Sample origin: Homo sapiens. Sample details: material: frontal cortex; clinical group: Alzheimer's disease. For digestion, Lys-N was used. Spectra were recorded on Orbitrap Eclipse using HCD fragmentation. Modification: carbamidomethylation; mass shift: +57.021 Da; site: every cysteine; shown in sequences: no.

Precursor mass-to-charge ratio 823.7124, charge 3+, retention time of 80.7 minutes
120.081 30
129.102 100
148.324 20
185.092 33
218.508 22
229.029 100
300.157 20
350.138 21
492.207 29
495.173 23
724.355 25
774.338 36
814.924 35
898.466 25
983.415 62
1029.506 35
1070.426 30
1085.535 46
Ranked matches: {"KECQAALEVLQESPLYDCRC": 0.60}
Peak identities: {"983.415": "y7", "1029.506": "b9", "1070.426": "y8", "492.207": "y7 2+", "495.173": "y3"}